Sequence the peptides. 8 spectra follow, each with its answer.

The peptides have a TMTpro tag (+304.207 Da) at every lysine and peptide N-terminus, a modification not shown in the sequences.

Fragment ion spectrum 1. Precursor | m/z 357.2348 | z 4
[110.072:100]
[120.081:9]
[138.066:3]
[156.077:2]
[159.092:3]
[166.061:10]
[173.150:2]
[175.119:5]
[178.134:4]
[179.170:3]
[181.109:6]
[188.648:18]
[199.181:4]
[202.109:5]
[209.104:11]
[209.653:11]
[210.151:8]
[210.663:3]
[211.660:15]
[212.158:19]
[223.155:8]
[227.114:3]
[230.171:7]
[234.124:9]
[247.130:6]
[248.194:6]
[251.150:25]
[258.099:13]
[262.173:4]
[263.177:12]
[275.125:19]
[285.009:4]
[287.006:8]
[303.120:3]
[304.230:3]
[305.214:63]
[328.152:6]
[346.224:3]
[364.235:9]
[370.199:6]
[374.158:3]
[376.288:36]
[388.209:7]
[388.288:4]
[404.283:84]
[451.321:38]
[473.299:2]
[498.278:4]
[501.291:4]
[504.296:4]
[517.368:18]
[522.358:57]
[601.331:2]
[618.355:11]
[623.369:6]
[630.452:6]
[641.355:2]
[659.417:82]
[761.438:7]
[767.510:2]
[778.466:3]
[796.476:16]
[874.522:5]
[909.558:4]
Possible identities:
1) VLLHHAK - 99%
Modified residues: only the fixed ones
Chemical formula: C54[13C]14H114N14[15N]4O14
Explained intensity: 70%
Peak labels: imm(H) (110.072), int(HA-CO) (181.109), int(HA) (209.104), int(LH-CO) (223.155), int(HH-CO) (247.130), int(LH) (251.150), int(HH) (275.125), intact tag (305.214), int(LLH) (364.235), a1 (376.288), int(LHH) (388.209), b1 (404.283), y1 (451.321), int(LLHH) (501.291), b2 (517.368), y2 (522.358), b3 (630.452), y3 (659.417), b4 (767.510), y4-H2O (778.466), y4 (796.476), y5 (909.558)

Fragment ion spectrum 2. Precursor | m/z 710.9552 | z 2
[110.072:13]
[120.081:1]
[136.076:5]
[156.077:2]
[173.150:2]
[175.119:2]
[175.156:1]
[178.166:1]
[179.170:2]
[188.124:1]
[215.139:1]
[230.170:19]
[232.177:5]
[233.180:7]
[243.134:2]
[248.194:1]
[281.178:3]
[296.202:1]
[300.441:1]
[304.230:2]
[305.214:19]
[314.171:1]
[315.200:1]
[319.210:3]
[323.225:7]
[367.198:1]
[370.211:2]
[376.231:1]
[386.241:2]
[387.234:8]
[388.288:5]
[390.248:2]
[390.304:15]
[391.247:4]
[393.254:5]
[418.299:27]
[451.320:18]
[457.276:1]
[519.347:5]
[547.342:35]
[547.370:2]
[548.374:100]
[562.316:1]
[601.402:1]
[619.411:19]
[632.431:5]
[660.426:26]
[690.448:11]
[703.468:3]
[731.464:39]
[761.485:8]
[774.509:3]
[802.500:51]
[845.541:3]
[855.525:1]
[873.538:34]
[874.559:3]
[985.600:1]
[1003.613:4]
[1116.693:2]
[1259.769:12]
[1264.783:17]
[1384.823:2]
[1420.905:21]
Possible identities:
1) LELAAAPK - 99%
Modified residues: only the fixed ones
Chemical formula: C53[13C]14H115N11[15N]4O17
Explained intensity: 75%
Peak labels: int(EL-CO) (215.139), int(EL) (243.134), intact tag (305.214), int(ELA) (314.171), a1 (390.304), b1 (418.299), y1 (451.320), a2 (519.347), b2 (547.342), y2 (548.374), y3-H2O (601.402), y3 (619.411), a3 (632.431), b3 (660.426), y4 (690.448), a4 (703.468), b4 (731.464), y5 (761.485), a5 (774.509), b5 (802.500), a6 (845.541), b6-H2O (855.525), b6 (873.538), y7-H2O (985.600), y7 (1003.613), p (1420.905)

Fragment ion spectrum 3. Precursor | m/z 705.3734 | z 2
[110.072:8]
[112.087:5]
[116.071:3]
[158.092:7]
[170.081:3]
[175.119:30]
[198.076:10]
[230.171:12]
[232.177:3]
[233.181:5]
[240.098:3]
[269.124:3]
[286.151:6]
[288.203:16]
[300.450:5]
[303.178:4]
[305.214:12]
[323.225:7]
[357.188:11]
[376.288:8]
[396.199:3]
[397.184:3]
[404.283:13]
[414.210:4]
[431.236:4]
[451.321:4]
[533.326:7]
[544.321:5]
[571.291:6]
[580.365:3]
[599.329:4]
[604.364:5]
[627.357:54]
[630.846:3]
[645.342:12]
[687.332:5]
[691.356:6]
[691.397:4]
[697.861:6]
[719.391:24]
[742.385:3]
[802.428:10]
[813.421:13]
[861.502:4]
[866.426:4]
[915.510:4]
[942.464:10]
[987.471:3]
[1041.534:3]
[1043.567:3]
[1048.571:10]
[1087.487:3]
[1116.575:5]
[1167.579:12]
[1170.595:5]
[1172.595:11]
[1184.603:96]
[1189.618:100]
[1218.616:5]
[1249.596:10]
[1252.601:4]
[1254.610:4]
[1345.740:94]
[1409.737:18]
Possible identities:
1) VEADM[+15.9949]IQQR - 99%
Modified residues: oxidation on M5
Chemical formula: C52[13C]7H101N15[15N]2O20S
Explained intensity: 34%
Peak labels: imm(R-NH3) (112.087), y1-NH3 (158.092), y1 (175.119), y2-NH3 (286.151), y2 (303.178), intact tag (305.214), a1 (376.288), b1 (404.283), y3-NH3 (414.210), y3 (431.236), b2 (533.326), y4 (544.321), b3 (604.364), y5-CH4SO (627.357), y5 (691.356), a4 (691.397), b4 (719.391), y6-CH4SO (742.385), b5-CH4SO (802.428), y7-CH4SO (813.421), b5 (866.426), b6-CH4SO (915.510), y8-CH4SO (942.464), b7-CH4SO (1043.567), p (1409.737)

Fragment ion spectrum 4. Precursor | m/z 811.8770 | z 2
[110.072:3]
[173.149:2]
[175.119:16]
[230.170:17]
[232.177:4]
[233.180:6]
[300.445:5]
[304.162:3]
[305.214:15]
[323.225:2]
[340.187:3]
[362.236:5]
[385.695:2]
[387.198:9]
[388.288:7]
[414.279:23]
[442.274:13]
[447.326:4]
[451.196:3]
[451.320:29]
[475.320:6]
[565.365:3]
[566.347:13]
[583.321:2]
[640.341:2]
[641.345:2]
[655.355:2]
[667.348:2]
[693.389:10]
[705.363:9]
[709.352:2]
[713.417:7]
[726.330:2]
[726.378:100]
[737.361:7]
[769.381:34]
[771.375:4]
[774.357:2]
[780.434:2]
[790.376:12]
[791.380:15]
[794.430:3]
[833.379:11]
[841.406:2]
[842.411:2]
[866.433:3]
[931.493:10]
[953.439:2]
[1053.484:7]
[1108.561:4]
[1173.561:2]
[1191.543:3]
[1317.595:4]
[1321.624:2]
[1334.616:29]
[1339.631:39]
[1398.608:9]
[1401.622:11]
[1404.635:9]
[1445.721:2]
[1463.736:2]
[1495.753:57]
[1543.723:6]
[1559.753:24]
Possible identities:
1) HM[+15.9949]EDPLEM[+15.9949]ER - 90%
Modified residues: oxidation on M2 and oxidation on M8
Chemical formula: C60[13C]7H108N16[15N]2O24S2
Explained intensity: 38%
Peak labels: imm(H) (110.072), y1 (175.119), y2 (304.162), intact tag (305.214), y3-CH4SO (387.198), a1 (414.279), b1 (442.274), y3 (451.196), y6-CH4SO (726.378), b4-CH4SO (769.381), y6 (790.376), b4 (833.379), y7-CH4SO (841.406), b5-CH4SO (866.433), b7-CH4SO (1108.561)

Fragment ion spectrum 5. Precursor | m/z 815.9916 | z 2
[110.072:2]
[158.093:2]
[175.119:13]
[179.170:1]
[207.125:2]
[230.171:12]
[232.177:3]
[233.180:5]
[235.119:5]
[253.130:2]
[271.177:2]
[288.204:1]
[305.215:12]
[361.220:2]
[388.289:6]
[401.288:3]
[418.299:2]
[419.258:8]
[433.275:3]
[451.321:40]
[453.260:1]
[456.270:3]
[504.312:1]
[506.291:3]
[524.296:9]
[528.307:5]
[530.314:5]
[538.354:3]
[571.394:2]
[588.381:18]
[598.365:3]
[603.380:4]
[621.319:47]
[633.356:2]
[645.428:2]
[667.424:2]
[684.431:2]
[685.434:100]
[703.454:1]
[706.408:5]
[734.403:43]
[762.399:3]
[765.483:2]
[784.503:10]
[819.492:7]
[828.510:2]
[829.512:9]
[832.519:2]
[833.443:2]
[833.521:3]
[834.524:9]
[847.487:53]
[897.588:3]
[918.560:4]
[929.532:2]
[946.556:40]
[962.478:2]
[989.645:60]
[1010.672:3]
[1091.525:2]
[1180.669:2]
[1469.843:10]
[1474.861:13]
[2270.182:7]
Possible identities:
1) NSDIIVPHK - 99%
Modified residues: only the fixed ones
Chemical formula: C61[13C]14H125N15[15N]4O20
Explained intensity: 64%
Peak labels: imm(H) (110.072), int(PH-CO) (207.125), int(PH) (235.119), intact tag (305.215), b1 (419.258), y1 (451.321), b2 (506.291), y2 (588.381), b3 (621.319), y3-H2O (667.424), y3 (685.434), a4 (706.408), b4 (734.403), y4 (784.503), a5 (819.492), b5 (847.487), y5 (897.588), a6 (918.560), b6-NH3 (929.532), b6 (946.556), y6 (1010.672), b8 (1180.669)

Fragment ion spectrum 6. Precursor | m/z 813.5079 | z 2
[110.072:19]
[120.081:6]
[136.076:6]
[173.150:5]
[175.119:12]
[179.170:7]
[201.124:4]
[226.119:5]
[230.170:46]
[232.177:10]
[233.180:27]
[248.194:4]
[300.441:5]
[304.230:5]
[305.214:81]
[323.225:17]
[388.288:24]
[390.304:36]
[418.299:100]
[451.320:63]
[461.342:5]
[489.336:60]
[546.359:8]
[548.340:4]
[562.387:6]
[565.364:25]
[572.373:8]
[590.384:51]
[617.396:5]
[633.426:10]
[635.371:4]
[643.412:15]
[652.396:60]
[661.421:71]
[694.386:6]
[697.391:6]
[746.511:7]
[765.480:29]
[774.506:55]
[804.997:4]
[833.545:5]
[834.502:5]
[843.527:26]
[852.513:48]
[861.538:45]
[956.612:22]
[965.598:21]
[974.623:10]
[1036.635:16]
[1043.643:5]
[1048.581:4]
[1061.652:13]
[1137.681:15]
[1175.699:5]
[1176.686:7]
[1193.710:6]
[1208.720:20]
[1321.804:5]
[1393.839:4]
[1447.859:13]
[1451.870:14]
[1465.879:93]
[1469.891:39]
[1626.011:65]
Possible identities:
1) LATALSLSNK - 99%
Modified residues: only the fixed ones
Chemical formula: C60[13C]14H130N14[15N]4O21
Explained intensity: 71%
Peak labels: int(LS) (201.124), intact tag (305.214), a1 (390.304), b1 (418.299), y1 (451.320), a2 (461.342), b2 (489.336), y2-NH3 (548.340), a3 (562.387), y2 (565.364), b3-H2O (572.373), b3 (590.384), a4 (633.426), y3-NH3 (635.371), b4-H2O (643.412), y3 (652.396), b4 (661.421), a5 (746.511), y4 (765.480), b5 (774.506), p-NH3++ (804.997), a6 (833.545), y5-H2O (834.502), b6-H2O (843.527), y5 (852.513), b6 (861.538), b7-H2O (956.612), y6 (965.598), b7 (974.623), y7 (1036.635), b8-H2O (1043.643), b8 (1061.652), y8 (1137.681), b9 (1175.699), y9 (1208.720), p (1626.011)

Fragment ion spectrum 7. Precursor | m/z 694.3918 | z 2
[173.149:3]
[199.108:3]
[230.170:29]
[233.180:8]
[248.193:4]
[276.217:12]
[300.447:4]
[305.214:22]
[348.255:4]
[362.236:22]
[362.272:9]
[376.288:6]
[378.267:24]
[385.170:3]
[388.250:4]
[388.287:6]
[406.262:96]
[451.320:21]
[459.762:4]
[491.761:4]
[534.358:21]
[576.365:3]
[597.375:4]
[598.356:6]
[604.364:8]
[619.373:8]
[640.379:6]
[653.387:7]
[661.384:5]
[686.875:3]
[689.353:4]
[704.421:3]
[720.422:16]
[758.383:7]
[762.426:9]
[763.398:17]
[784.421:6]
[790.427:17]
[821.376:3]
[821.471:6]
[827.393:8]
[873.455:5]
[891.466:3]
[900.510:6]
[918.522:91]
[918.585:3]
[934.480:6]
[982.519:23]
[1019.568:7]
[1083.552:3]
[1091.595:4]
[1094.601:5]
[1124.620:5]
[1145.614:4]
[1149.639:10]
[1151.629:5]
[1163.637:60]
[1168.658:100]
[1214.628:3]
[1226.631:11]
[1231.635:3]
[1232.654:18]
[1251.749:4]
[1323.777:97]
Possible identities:
1) TPTGEM[+15.9949]K - 99%
Modified residues: oxidation on M6
Chemical formula: C47[13C]14H104N10[15N]4O19S
Explained intensity: 40%
Peak labels: intact tag (305.214), a1 (378.267), int(PTGE) (385.170), b1 (406.262), y1 (451.320), y6-CH4SO++ (459.762), y6++ (491.761), y2-CH4SO (534.358), a3 (576.365), y2 (598.356), b3 (604.364), b4 (661.384), y4-CH4SO (720.422), y4 (784.421), b5 (790.427), y5-CH4SO (821.471), y6-CH4SO (918.522), y6 (982.519)

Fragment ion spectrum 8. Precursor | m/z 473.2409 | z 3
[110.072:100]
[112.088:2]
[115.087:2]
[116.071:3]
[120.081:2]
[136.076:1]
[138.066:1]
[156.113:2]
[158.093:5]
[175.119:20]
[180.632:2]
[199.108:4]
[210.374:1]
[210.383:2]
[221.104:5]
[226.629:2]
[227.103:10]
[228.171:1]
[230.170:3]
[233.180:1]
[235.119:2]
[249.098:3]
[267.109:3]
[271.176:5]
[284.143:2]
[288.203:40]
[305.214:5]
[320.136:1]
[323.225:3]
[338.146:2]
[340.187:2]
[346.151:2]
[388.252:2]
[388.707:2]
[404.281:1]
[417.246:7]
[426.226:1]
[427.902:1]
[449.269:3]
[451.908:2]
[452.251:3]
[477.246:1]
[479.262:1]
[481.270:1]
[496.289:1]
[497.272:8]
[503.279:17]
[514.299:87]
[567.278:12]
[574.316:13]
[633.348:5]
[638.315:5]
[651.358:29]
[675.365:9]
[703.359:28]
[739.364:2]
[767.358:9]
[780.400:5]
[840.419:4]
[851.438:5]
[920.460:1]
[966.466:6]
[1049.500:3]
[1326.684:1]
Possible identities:
1) M[+15.9949]DAEHPELR - 99%
Modified residues: oxidation on M1
Chemical formula: C53[13C]7H97N15[15N]2O20S
Explained intensity: 88%
Peak labels: imm(H) (110.072), imm(R-NH3) (112.088), y1-NH3 (158.093), y1 (175.119), int(PE-CO) (199.108), int(PE) (227.103), int(HP) (235.119), int(EH-H2O) (249.098), int(EH) (267.109), y2-NH3 (271.176), y2 (288.203), intact tag (305.214), int(AEH-H2O) (320.136), int(AEH) (338.146), int(PEL) (340.187), y3 (417.246), y7++ (426.226), p-CH4SO+++ (451.908), b1 (452.251), int(HPEL) (477.246), y4-H2O (496.289), y4-NH3 (497.272), b2-CH4SO (503.279), y4 (514.299), b2 (567.278), b3-CH4SO (574.316), y5-H2O (633.348), b3 (638.315), y5 (651.358), b4-CH4SO (703.359), a4 (739.364), b4 (767.358), y6 (780.400), b5-CH4SO (840.419), y7 (851.438), y8 (966.466)

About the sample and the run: Sample organism: Homo sapiens. The digesting enzyme was trypsin. Instrument: Q Exactive HF-X. Fragment peaks have been charge-reduced to 1+ wherever their charge could be determined.